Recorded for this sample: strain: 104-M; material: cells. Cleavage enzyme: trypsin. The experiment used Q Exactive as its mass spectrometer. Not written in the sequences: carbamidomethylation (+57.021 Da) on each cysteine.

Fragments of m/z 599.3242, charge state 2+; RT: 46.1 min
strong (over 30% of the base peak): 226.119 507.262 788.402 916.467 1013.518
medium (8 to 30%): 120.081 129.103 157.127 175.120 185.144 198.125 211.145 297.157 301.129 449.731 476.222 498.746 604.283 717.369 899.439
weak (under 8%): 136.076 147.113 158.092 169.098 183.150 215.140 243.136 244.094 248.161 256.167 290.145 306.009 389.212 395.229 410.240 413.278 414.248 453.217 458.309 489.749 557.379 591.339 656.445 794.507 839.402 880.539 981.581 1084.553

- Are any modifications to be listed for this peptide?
  No.

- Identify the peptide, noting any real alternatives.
  IAPQALQWDR - 99%

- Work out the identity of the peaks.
  y(1)-NH3 158.09
AP internal 169.10
y(1) 175.12
PQ-CO internal 198.13
PQ internal 226.12
y(2) 290.15
APQ internal 297.16
b(4) 410.24
y(7)-H2O^2 449.73
y(3) 476.22
y(8)-NH3^2 498.75
y(8)^2 507.26
y(4) 604.28
y(5) 717.37
y(6) 788.40
y(7)-NH3 899.44
y(7) 916.47
y(8) 1013.52
y(9) 1084.55